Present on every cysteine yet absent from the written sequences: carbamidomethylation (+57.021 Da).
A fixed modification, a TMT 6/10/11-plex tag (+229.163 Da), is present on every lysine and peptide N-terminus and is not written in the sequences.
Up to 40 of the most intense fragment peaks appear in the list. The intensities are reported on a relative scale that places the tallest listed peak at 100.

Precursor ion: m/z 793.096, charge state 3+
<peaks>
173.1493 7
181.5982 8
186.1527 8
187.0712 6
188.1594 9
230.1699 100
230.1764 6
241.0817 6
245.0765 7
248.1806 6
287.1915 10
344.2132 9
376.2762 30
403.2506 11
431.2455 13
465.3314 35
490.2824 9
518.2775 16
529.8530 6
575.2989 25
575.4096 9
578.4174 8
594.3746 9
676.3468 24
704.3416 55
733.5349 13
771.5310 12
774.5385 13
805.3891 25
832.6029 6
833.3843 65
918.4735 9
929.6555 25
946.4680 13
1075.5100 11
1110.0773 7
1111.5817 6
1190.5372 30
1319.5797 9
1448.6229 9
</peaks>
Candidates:
1) GGSSGEELEDEEPVKK, probability 99%
Matched intensity: 85%; Backbone bonds with an ion: 15 of 15; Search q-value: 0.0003; Order not shown by the fragments: none
Annotation: y1 (376.2762), y2 (733.5349), y3 (832.6029), y4 (929.6555), y4^2 (465.3314), y5^2 (529.8530), y6^2 (594.3746), b1 (287.1915), b2 (344.2132), b3 (431.2455), b4 (518.2775), b5 (575.2989), b6 (704.3416), b7 (833.3843), b8 (946.4680), b9 (1075.5100), b10 (1190.5372), b11 (1319.5797), b12 (1448.6229), a3 (403.2506), a4 (490.2824), a6 (676.3468), a7 (805.3891), a8 (918.4735), internal GE (187.0712), internal ED (245.0765), whole tag (230.1699)

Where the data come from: The biological material was derived from Rattus norvegicus. Experimental condition: material: whole brain. The protease used was trypsin. Fragmentation by HCD; spectra measured on Orbitrap Fusion.